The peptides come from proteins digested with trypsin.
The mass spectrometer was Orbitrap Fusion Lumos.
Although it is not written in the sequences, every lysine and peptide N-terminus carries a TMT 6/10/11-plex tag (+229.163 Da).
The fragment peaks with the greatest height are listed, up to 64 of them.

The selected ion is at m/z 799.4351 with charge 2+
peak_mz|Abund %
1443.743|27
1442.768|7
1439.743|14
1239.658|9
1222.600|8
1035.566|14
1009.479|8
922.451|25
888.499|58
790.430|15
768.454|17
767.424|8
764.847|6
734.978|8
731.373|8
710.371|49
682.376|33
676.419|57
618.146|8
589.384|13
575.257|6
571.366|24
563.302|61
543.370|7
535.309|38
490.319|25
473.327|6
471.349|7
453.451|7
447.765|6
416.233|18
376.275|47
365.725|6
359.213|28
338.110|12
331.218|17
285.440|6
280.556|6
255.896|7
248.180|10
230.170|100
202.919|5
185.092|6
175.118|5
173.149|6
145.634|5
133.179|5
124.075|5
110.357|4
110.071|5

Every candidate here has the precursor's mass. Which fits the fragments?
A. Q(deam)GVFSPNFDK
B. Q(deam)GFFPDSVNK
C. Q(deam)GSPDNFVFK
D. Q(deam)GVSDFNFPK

B. The number of matched b and y ions is 5 for A, 14 for B, 5 for C and 6 for D.

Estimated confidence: 0.99
Ions assigned: 376.275 [y1], 490.319 [y2], 589.384 [y3], 676.419 [y4], 888.499 [y6], 1035.566 [y7], 1239.658 [y9], 359.213 [b1], 416.233 [b2], 563.302 [b3], 710.371 [b4], 922.451 [b6], 1009.479 [b7], 1222.600 [b9], 331.218 [a1], 535.309 [a3], 682.376 [a4], 790.430 [precursor-18(2+)], 230.170 [tag ion]